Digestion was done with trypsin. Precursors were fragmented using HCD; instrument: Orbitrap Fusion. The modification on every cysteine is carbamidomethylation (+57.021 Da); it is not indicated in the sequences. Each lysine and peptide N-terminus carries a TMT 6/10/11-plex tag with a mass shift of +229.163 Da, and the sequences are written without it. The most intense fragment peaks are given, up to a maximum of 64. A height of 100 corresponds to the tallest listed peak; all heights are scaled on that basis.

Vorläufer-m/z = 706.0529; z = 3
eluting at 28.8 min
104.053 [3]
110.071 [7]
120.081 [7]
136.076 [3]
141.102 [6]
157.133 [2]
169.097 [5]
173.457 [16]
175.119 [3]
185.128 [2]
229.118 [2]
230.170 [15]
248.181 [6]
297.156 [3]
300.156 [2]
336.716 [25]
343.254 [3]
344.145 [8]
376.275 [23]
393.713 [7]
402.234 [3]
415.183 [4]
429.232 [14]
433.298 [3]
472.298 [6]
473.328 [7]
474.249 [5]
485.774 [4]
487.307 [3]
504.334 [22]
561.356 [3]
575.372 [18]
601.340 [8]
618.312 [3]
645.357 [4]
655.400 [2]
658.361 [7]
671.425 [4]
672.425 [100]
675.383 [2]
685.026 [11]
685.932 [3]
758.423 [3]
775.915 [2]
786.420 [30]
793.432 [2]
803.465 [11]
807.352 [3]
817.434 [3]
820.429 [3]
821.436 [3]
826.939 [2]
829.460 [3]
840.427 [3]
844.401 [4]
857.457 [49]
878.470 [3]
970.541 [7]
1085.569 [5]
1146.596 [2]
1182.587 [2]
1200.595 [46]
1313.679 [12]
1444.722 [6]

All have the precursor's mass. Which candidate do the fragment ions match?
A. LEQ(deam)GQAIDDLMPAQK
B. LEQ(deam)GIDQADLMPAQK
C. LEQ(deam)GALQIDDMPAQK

A fits best.

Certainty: near certain
Peak annotations:
y1 376.28
y2 504.33
y3 575.37
y4 672.43
y4++ 336.72
y5 803.47
y5++ 402.23
y8 1146.60
b1 343.25
b2 472.30
b3 601.34
b4 658.36
b5 786.42
b6 857.46
b7 970.54
b8 1085.57
b9 1200.60
b10 1313.68
b11 1444.72
y2-NH3 487.31
y4-NH3 655.40
b6-NH3 840.43
b9-H2O 1182.59
a5 758.42
a6 829.46
int(PA-CO) 141.10
int(AI-CO) 157.13
int(PA) 169.10
int(AI) 185.13
int(ID) 229.12
int(PAQ) 297.16
int(AID) 300.16
int(IDD) 344.15
int(AIDD) 415.18
immonium M 104.05
intact tag 230.17